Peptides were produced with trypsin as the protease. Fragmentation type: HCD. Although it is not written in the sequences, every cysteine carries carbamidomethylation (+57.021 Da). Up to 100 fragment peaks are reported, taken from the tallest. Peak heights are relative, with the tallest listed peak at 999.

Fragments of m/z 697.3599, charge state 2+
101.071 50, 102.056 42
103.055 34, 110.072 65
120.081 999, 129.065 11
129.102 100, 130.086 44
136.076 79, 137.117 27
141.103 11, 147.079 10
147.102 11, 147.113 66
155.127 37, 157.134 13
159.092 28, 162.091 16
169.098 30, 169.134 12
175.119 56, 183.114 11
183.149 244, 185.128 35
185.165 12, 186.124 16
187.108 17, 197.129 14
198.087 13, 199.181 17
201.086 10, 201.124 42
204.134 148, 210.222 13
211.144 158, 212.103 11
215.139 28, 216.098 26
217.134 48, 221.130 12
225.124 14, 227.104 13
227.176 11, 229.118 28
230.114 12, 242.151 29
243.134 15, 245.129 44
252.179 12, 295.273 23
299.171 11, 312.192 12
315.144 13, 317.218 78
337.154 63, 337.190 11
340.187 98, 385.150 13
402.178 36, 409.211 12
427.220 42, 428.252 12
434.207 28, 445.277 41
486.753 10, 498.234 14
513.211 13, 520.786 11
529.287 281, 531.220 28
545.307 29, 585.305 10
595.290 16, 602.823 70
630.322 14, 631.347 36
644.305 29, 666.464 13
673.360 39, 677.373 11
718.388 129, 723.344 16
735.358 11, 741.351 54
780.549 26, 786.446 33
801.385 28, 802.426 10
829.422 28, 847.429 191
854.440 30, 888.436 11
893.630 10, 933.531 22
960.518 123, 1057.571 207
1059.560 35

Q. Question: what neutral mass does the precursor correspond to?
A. Multiplying (m/z − 1.00728) by 2 gives a neutral mass of 1392.705 Da.

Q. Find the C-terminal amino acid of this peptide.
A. Lysine, symbol K.

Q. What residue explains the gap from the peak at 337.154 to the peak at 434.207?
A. The distance between the peaks is 97.053, which fits the residue mass of proline (P), 97.053.

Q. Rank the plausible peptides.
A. (ac)-FFPLESWQIGK - 99%

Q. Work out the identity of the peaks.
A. imm(F) at 120.081, y_9++ at 529.287, internal PL-CO at 183.149, y_9 at 1057.571, y_7 at 847.429, internal PL at 211.144, y_2 at 204.134, y_6 at 718.388, y_8 at 960.518, y_1-H2O at 129.102, internal PLE at 340.187, y_3 at 317.218, y_10++ at 602.823, y_1 at 147.113, b_2 at 337.154, internal PLESWQ at 741.351, imm(Q) at 101.071, internal FP-CO at 217.134, internal FP at 245.129, y_1-NH3 at 130.086, internal PLES at 427.220, imm(E) at 102.056, y_4 at 445.277, internal SWQ at 402.178, internal QI at 242.151, imm(W) at 159.092, b_3 at 434.207, y_7-H2O at 829.422, internal ESWQ at 531.220, internal LE-CO at 215.139, y_2-NH3 at 187.108, y_2-H2O at 186.124, a_1 at 162.091, internal LE at 243.134, internal LE-H2O at 225.124, internal WQ at 315.144, y_4-NH3 at 428.252, internal QIG at 299.171